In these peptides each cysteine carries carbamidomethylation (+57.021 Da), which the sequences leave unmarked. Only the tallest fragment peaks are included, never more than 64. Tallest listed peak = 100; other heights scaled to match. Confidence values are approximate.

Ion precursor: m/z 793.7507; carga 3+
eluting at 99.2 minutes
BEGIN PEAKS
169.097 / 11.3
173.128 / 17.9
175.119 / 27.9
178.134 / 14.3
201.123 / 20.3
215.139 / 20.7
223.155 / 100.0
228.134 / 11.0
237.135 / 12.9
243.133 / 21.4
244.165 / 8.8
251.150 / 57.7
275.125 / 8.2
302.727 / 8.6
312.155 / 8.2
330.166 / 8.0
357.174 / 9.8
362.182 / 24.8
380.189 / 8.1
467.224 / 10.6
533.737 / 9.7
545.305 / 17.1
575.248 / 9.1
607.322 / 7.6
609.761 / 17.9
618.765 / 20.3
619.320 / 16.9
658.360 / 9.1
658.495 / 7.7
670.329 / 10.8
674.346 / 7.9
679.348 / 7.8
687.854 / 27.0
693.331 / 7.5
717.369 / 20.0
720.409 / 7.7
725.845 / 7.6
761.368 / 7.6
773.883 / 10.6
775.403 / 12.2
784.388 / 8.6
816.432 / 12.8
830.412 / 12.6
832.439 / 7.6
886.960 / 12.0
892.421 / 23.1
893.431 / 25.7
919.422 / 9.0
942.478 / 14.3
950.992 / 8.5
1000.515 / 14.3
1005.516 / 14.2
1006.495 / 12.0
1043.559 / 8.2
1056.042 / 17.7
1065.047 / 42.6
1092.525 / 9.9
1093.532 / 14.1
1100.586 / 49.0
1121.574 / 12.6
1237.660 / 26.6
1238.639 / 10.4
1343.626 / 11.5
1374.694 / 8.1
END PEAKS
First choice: HIEVQLLGDHHGNIVHLYER
Match confidence: 0.99
Modifications: none
Elemental formula: C106H163N33O30
Error: +2.5 ppm
Intensity explained: 63%
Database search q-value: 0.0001
Source protein: Pyruvate carboxylase 1 (pyc-1, O17732)
Measured neutral mass: 2378.230 Da
Fragment matches: 223.155 a2, 251.150 b2, 1100.586 y9, 1065.047 y18++, 175.119 y1, 687.854 y11++, 1237.660 y10, 362.182 b3-H2O, 243.133 internal IE, 215.139 internal IE-CO, 717.369 y5, 1056.042 y18-H2O++, 619.320 y10++, 942.478 y16-NH3++, 1000.515 y17++, 237.135 internal VH, 816.432 y6, 1121.574 y19++, 830.412 y14++, 886.960 y15++, 228.134 internal VQ, 467.224 y3, 773.883 y13++, 357.174 internal EVQ, 950.992 y16++, 275.125 internal HH, 1043.559 y8, 1374.694 y11, 380.189 b3, 679.348 y11-NH3++, 720.409 b6, 607.322 b5

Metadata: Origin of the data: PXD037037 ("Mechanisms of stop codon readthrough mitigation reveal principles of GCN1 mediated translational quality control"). Species in the dataset: Caenorhabditis elegans and Homo sapiens. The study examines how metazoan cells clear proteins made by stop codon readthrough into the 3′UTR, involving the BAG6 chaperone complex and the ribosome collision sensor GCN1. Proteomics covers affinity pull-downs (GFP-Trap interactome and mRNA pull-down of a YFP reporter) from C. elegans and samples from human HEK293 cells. Protein cleavage by trypsin. Spectra from Q Exactive HF, fragmentation method HCD.